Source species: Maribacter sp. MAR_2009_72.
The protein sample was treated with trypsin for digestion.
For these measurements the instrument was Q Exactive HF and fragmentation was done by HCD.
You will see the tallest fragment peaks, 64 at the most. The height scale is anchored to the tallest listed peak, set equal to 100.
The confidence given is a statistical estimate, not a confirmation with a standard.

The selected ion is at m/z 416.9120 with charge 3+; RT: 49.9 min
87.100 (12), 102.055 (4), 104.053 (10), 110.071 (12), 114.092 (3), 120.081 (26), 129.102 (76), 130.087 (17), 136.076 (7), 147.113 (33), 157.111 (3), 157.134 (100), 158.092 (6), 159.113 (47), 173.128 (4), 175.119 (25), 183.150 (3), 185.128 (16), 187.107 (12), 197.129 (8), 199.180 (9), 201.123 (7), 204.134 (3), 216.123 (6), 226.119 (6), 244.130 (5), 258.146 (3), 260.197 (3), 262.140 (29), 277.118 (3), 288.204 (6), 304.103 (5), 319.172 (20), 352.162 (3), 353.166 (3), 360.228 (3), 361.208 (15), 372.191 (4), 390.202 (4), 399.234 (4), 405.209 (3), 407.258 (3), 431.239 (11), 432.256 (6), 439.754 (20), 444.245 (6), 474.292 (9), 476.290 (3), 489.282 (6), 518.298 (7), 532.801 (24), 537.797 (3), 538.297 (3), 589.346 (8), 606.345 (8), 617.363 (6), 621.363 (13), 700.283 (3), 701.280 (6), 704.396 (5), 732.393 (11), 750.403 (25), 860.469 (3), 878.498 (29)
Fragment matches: 147.113 is y(1), 262.140 is y(2), 361.208 is y(3), 474.292 is y(4), 621.363 is y(5), 750.403 is y(6), 878.498 is y(7), 439.754 is y(7)(2+), 489.282 is y(8)(2+), 532.801 is y(9)(2+), 589.346 is y(10)(2+), 185.128 is b(2), 129.102 is y(1)-18, 130.087 is y(1)-17, 244.130 is y(2)-18, 732.393 is y(6)-18, 431.239 is y(7)-17(2+), 157.134 is a(2), 159.113 is internal-SV-28, 173.128 is internal-LS-28, 187.107 is internal-SV, 201.123 is internal-LS, 258.146 is internal-KE, 277.118 is internal-EF, 360.228 is internal-FLV, 372.191 is internal-EFL-18, 390.202 is internal-EFL, 444.245 is internal-SVKE, 518.298 is internal-KEFL, 102.055 is E immonium, 120.081 is F immonium
ID: ALSVKEFLVDK (99%)
Theoretical neutral mass: 1247.7125 Da | Precursor mass error: +1.3 ppm | Order not fixed by the main ion series: none